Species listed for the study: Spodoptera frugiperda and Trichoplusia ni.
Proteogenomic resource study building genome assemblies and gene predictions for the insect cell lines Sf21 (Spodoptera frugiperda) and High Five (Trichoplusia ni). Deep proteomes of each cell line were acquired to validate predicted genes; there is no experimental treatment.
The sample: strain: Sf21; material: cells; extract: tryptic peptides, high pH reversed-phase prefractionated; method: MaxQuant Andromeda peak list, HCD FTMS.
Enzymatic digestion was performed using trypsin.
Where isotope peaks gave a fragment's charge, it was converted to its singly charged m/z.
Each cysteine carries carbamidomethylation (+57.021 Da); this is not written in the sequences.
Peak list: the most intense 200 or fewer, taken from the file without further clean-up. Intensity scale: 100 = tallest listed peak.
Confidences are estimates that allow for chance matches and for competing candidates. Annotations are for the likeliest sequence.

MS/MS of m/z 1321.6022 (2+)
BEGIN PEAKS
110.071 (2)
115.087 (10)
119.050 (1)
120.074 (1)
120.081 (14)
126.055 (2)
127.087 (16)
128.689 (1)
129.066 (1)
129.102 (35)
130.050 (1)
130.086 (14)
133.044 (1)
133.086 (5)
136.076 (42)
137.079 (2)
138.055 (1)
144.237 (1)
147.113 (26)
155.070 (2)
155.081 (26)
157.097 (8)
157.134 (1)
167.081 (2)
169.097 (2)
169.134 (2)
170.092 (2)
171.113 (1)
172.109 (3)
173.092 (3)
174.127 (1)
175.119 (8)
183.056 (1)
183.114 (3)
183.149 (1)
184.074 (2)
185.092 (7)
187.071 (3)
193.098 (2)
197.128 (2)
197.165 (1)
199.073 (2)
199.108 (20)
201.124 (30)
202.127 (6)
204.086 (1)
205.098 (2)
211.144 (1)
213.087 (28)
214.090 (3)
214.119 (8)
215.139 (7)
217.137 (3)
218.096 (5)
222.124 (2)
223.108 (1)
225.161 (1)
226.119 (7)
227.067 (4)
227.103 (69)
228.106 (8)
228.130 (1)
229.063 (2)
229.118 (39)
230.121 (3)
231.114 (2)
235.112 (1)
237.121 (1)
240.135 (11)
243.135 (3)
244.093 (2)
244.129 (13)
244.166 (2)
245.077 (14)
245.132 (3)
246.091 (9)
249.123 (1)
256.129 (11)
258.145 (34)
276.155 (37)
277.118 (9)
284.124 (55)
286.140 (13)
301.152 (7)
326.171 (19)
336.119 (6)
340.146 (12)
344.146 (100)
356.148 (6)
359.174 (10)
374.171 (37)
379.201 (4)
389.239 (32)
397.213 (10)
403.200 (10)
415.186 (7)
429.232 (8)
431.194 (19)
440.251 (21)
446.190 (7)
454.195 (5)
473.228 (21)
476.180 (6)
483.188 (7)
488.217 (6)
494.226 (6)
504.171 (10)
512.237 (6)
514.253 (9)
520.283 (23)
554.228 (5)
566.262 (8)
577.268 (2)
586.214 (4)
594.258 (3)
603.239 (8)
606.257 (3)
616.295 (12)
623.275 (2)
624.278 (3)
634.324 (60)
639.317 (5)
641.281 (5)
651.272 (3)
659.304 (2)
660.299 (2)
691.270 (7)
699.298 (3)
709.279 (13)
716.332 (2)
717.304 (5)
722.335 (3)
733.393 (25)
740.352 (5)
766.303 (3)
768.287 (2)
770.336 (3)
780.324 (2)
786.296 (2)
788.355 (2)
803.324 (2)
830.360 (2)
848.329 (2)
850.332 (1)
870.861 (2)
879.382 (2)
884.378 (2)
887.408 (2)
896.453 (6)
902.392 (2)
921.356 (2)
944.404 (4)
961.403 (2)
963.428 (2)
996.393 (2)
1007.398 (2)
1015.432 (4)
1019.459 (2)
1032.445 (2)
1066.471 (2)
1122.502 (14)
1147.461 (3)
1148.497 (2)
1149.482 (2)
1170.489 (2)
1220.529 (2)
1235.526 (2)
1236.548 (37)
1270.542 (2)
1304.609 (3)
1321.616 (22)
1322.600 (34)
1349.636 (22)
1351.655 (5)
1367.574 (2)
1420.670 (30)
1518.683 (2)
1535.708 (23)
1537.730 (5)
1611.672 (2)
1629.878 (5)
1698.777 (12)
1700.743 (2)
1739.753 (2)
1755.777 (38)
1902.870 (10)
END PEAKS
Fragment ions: 147.113 y1 +K; 276.155 y2 +E; 389.239 y3 +I; 520.283 y4 +M; 634.324 y5 +N; 733.393 y6 +V; 896.453 y7 +Y; 1122.502 y9 +N[-17.0265]E; 1236.548 y10 +N; 1349.636 y11 +L; 1420.670 y12 +A; 1535.708 y13 +D; 1698.777 y14 +Y; 1755.777 y15 +G; 1902.870 y16 +F; 229.118 b2 +VE; 344.146 b3 +D; 514.253 b5 +LG; 740.352 b7 +PE; 887.408 b8 +F; 129.102 y1-H2O; 130.086 y1-NH3; 258.145 y2-H2O; 1518.683 y13-NH3; 722.335 b7-H2O; 201.124 a2; 127.087 int. GP-CO; 155.081 int. GP; 171.113 int. LG; 187.071 int. DA; 199.073 int. N[-17.0265]E-CO; 199.108 int. PE-CO; 205.098 int. FG; 214.119 int. VN; 215.139 int. IE-CO; 217.137 int. MI-CO; 218.096 int. NM-CO; 227.067 int. N[-17.0265]E; 227.103 int. PE; 243.135 int. IE; 245.077 int. ED; 245.132 int. MI; 246.091 int. NM; 249.123 int. EF-CO; 277.118 int. EF; 284.124 int. GPE; 286.140 int. DLG; 336.119 int. GYD; 359.174 int. NMI; 374.171 int. PEF; 431.194 int. GPEF; 454.195 int. LNN[-17.0265]E; 483.188 int. FGYD; 488.217 int. NMIE; 504.171 int. NN[-17.0265]EY; 594.258 int. PEFGY; 709.279 int. PEFGYD; 120.081 Imm-F; 136.076 Imm-Y; 137.079 Imm-Y M+1; 202.127 a2 M+1; 228.106 int. PE M+1; 230.121 b2 M+1
Shortlist:
1) VEDLGPEFGYDALNN[-17.0265]EYVNMIEK (65%)
2) VEDLGPEFGYDALN[-17.0265]NEYVNMIEK (5%)
The fragments leave the site open.